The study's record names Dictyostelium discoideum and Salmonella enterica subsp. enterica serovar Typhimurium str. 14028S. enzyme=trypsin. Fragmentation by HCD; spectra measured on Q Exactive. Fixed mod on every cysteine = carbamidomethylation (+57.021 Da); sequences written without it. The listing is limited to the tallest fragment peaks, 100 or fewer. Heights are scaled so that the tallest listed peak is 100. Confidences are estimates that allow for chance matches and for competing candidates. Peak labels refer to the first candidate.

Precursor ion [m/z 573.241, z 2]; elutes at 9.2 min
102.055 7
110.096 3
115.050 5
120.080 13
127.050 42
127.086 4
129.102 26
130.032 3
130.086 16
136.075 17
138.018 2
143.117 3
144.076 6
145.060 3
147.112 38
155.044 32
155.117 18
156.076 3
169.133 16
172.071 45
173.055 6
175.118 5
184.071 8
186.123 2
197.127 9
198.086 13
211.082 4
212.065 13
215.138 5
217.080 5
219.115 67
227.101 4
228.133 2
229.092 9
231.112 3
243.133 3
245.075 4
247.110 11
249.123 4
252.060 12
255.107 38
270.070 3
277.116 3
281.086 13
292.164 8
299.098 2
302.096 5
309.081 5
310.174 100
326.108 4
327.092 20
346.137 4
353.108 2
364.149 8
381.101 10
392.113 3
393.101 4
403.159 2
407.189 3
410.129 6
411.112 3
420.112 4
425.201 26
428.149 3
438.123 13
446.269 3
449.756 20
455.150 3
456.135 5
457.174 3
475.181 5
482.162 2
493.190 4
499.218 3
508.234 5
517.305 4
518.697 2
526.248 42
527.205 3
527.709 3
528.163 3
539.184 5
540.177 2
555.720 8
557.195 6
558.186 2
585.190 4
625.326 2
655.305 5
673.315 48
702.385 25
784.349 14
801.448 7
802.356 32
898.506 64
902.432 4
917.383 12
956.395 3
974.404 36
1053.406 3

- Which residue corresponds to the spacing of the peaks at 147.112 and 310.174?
  Observed difference: 163.062. Matching residue: tyrosine (Y). Residue mass: 163.063.

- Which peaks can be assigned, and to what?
  147.112 = y1 +K, 310.174 = y2 +Y, 425.201 = y3 +D, 526.248 = y4 +T, 673.315 = y5 +F, 802.356 = y6 +E, 917.383 = y7 +D, 974.404 = y8 +G, 172.071 = b2 +GN, 229.092 = b3 +G, 129.102 = y1-H2O, 130.086 = y1-NH3, 292.164 = y2-H2O, 407.189 = y3-H2O, 508.234 = y4-H2O, 655.305 = y5-H2O, 784.349 = y6-H2O, 956.395 = y8-H2O, 155.044 = b2-NH3, 211.082 = b3-H2O, 212.065 = b3-NH3, 326.108 = b4-H2O, 327.092 = b4-NH3, 455.150 = b5-H2O, 456.135 = b5-NH3, 144.076 = a2, 145.060 = GD-CO internal, 173.055 = GD internal, 217.080 = TD internal, 231.112 = FT-H2O internal, 245.075 = DE internal, 249.123 = FT internal, 277.116 = EF internal, 302.096 = GDE internal, 346.137 = FTD-H2O internal, 364.149 = FTD internal, 493.190 = DEFT internal, 102.055 = Imm-E, 120.080 = Imm-F, 136.075 = Imm-Y

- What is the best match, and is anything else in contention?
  {"GNGDEFTDYK": 0.99}

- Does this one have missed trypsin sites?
  Count: 0.

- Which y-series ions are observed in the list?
  y1, y2, y3, y4, y5, y6, y7 and y8.

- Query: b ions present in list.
  b2 and b3.

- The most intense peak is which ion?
  The peak at m/z 310.174 comes from y2, that is, the last 2 residues (YK), charge 1+.